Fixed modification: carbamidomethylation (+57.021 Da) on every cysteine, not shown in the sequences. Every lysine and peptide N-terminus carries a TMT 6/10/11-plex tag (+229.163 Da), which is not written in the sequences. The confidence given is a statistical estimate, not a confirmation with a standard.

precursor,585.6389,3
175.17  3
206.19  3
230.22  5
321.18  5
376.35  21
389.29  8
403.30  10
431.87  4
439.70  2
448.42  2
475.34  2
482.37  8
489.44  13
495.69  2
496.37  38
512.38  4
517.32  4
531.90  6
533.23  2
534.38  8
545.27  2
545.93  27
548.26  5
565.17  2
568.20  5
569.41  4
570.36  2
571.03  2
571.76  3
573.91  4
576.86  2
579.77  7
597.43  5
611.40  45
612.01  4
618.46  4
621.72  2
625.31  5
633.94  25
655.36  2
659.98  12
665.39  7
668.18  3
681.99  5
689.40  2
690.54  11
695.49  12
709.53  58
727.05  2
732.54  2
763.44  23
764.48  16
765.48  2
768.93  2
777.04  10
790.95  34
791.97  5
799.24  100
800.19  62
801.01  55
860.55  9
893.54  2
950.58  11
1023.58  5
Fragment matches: 633.94 b9^2+ | 376.35 y1 | 489.44 y2 | 690.54 b10^2+ | 1023.58 b7 | 732.54 y4
Shortlist:
#1 AMNIGCM[+15.9949]ENLK [more likely than not, 75%]
#2 AM[+15.9949]NIGCMENLK [less likely, 15%]
The fragments leave the site open.
Precursor neutral mass: 1753.895 Da

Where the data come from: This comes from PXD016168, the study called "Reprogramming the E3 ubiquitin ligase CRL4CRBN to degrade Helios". Taxonomy: Homo sapiens. Conditions of this sample: run type: fraction series; strain: Jurkat; material: cells; health: T-cell acute lymphoblastic leukemia cell line; time: 4 hours; tmt channels: vehicle (DMSO) x3, ALV1 1 µM, ALV2 1 µM; fraction: 14. Protease: trypsin. Instrument: Orbitrap Fusion Lumos; fragmentation: CID. Low-resolution MS/MS; allow 0.5 m/z on fragment masses.